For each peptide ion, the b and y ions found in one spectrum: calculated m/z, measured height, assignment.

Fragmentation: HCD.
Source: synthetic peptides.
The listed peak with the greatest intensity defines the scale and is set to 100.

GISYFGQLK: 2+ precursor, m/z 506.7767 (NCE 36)
147.113	21	y1
171.113	56	b2
258.145	17	b3
260.197	34	y2
388.255	9	y3
445.277	61	y4
592.345	100	y5
755.409	26	y6
842.441	83	y7

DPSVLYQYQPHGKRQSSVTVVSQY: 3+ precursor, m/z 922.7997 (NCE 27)
182.081	20	y1
213.087	20	b2
300.119	30	b3
310.140	30	y2
397.172	30	y3
399.187	30	b4
512.271	50	b5
675.335	10	b6
836.942	20	y15 2+
982.503	30	y17 2+
1046.532	10	y18 2+
1086.545	10	b19 2+
1128.064	80	y19 2+
1136.079	60	b20 2+
1184.606	70	y20 2+
1185.614	100	b21 2+
1229.130	30	b22 2+
1277.656	10	y22 2+

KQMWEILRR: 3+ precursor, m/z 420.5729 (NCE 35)
175.119	47	y1
222.656	1	y3 2+
257.161	2	b2
279.198	22	y4 2+
331.220	3	y2
343.719	7	y5 2+
388.201	1	b3
436.759	31	y6 2+
444.304	6	y3
502.279	88	y7 2+
557.388	5	y4
566.308	100	y8 2+
686.431	6	y5
872.510	6	y6

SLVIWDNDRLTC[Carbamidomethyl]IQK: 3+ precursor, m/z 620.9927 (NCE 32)
147.113	15	y1
201.123	82	b2
275.171	11	y2
300.192	30	b3
388.255	4	y3
413.276	2	b4
459.763	2	y7 2+
548.286	5	y4
574.298	18	y9 2+
631.812	19	y10 2+
649.334	3	y5
724.851	100	y11 2+
762.418	2	y6
781.393	88	y12 2+
830.927	64	y13 2+
887.469	2	y14 2+
918.519	5	y7
1262.616	5	y10
1448.695	4	y11

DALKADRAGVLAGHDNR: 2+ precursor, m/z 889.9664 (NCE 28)
289.162	62	y2
583.313	38	y11 2+
832.453	62	y16 2+
881.459	100	y8
1490.771	23	b15

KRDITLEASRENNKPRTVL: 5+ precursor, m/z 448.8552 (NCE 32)
132.102	30	y1
200.619	13	b3 2+
257.161	4	b4 2+
293.190	4	y5 2+
307.685	6	b5 2+
364.227	7	b6 2+
400.230	21	b3
409.570	2	y10 3+
428.748	5	b7 2+
462.260	7	y12 3+
471.920	4	b12 3+
488.319	5	y4
505.274	16	y13 3+
509.934	2	b13 3+
513.314	8	b4
535.801	3	y9 2+
542.969	8	y14 3+
576.651	4	y15 3+
585.372	100	y5
613.852	8	y10 2+
614.362	13	b5
650.354	4	b11 2+
657.368	8	y11 2+
670.699	4	b17 3+
692.886	23	y12 2+
707.376	12	b12 2+
757.408	29	y13 2+
764.397	4	b13 2+
813.950	4	y14 2+

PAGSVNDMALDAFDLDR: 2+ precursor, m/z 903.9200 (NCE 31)
169.097	44	b2
175.119	65	y1
226.119	53	b3
290.146	11	y2
313.151	52	b4
403.230	48	y3
412.219	16	b5
518.257	17	y4
526.262	10	b6
641.289	29	b7
665.325	19	y5
736.362	80	y6
772.329	8	b8
843.367	10	b9
851.389	60	y7
956.451	5	b10
964.473	56	y8
1035.510	81	y9
1071.478	5	b11
1166.551	79	y10
1281.578	38	y11
1395.621	100	y12
1494.689	19	y13
1581.721	12	y14
1638.743	29	y15
1709.780	12	y16

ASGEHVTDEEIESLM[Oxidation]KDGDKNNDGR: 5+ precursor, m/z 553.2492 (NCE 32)
159.076	41	b2
175.119	12	y1
232.140	83	y2
347.167	8	y3
352.178	17	y6 2+
373.511	5	y10 3+
438.202	39	y8 2+
460.217	11	y12 3+
461.210	22	y4
482.199	14	b5
489.228	30	y13 3+
495.715	12	y9 2+
532.242	30	y14 3+
559.763	31	y10 2+
569.937	20	y15 3+
575.253	49	y5
581.268	11	b6
633.281	47	y11 2+
655.965	5	y17 3+
682.315	13	b7
689.823	38	y12 2+
703.348	25	y6
727.990	8	y19 3+
733.339	100	y13 2+
761.013	8	y20 3+
797.342	19	b8
797.860	97	y14 2+
854.402	19	y15 2+
875.397	30	y8
918.923	8	y16 2+
926.385	16	b9
990.424	22	y9
1040.958	5	y18 2+
1055.428	22	b10
1118.518	9	y10

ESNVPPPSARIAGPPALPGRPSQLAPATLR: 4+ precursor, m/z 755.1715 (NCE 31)
175.119	1	y1
331.125	11	b3
430.193	4	b4
682.394	3	y13 2+
798.796	8	y24 3+
822.981	1	y16 2+
831.147	15	y25 3+
863.498	100	y26 3+
896.520	3	y27 3+

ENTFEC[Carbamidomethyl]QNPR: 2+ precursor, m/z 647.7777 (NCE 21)
175.119	4	y1
244.093	23	b2
272.172	76	y2
345.140	22	b3
386.215	38	y3
402.177	4	y6 2+
475.711	16	y7 2+
492.209	7	b4
514.273	26	y4
526.235	31	y8 2+
583.256	7	y9 2+
621.251	18	b5
674.304	90	y5
781.282	3	b6
803.346	100	y6
909.341	4	b7
950.415	49	y7
1023.384	9	b8
1051.463	33	y8